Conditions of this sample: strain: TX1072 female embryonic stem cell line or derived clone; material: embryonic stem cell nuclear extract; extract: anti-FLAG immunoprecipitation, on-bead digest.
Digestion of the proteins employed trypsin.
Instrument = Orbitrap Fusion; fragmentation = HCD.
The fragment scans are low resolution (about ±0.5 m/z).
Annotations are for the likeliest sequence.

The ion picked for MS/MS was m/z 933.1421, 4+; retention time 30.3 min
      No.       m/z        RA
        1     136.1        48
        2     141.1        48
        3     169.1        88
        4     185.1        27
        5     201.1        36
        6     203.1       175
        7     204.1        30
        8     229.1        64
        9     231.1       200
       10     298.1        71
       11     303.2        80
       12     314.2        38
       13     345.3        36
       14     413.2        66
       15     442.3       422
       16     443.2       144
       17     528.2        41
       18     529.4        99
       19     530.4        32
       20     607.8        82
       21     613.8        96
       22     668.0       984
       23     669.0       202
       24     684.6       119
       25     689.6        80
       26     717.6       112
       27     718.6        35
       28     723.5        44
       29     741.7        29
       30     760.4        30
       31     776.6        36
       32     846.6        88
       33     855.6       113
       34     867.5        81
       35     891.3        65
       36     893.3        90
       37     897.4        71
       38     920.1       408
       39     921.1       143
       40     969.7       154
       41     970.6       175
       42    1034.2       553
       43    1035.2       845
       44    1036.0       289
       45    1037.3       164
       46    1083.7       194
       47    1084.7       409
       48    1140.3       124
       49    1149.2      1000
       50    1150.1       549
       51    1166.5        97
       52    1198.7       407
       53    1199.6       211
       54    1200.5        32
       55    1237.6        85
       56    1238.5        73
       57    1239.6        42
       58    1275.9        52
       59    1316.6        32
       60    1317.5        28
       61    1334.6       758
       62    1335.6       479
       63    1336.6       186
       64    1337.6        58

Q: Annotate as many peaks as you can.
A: Y immonium at 136.1, a2 at 203.1, b2 at 231.1, y3 at 345.3, y4 at 442.3, y4 M+1 at 443.2, y5 at 529.4, y5 M+1 at 530.4, b18(3+) at 613.8, y12(2+) at 668.0, y13(2+) or b21-H2O(3+) at 717.6, b7 at 760.4, b25(3+) at 855.6, y25(3+) at 897.4, b18(2+) at 920.1, b19(2+) at 970.6, b20(2+) at 1035.2, y9 at 1037.3, b21(2+) at 1084.7, b22(2+) at 1149.2, y10 at 1166.5, b23(2+) at 1198.7, y11 at 1237.6, y11 M+1 at 1238.5, y12-H2O at 1316.6, y12 at 1334.6, y12 M+1 at 1335.6

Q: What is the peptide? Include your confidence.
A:
1) TEPTEDSGSHHSSEGNEGTEVEVPAEDDDYSPPTK (very high, 99%)

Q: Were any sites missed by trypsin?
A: No site was missed.

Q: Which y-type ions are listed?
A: y3, y4, y5, y9, y10, y11, y12 and y25.

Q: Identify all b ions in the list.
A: b2, b7, b18, b19, b20, b21, b22, b23 and b25.

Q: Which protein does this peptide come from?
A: General transcription factor II I (Gtf2i, G3UYJ6), residues 206 to 240.